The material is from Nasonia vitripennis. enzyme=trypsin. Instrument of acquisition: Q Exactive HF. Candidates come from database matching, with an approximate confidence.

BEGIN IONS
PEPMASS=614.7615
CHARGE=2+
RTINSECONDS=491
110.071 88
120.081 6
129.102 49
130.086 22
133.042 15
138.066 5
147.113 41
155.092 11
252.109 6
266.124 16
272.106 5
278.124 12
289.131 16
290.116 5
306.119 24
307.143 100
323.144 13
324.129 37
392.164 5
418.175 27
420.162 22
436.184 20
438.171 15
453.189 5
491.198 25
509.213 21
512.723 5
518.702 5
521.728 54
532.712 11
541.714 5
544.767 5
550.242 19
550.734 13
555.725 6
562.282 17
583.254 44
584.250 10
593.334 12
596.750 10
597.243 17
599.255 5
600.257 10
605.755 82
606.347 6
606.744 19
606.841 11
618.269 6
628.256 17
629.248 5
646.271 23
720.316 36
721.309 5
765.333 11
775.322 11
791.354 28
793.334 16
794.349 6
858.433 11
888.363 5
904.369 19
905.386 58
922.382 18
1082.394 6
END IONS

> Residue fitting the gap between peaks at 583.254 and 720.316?
The interval measures 137.062 and matches histidine (H), residue mass 137.059.

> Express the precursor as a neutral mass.
M = (m/z − 1.00728) × 2 = 1227.508 Da.

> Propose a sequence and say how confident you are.
EGHNAHFEC[+57.0215]K
Confidence: very strong, 99%

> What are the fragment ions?
- 110.071: H immonium
- 120.081: F immonium
- 129.102: y_1-H2O
- 130.086: y_1-NH3
- 133.042: C(cam) immonium
- 147.113: y_1
- 252.109: internal HN
- 289.131: y_2-H2O
- 290.116: y_2-NH3
- 306.119: b_3-H2O
- 307.143: y_2
- 323.144: internal HNA
- 324.129: b_3
- 418.175: y_3-H2O
- 420.162: b_4-H2O
- 436.184: y_3
- 438.171: b_4
- 453.189: b_8-NH3++
- 491.198: b_5-H2O
- 509.213: b_5
- 512.723: y_8-H2O++
- 521.728: y_8++
- 532.712: b_9-H2O++
- 541.714: b_9++
- 550.242: y_9++
- 583.254: y_4
- 605.755: precursor-H2O++
- 618.269: a_6
- 628.256: b_6-H2O
- 629.248: b_6-NH3
- 646.271: b_6
- 720.316: y_5
- 775.322: b_7-H2O
- 791.354: y_6
- 793.334: b_7
- 888.363: y_7-NH3
- 904.369: b_8-H2O
- 905.386: y_7
- 922.382: b_8
- 1082.394: b_9

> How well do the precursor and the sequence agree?
m/z (calc) = 614.7618; error = -0.5 ppm.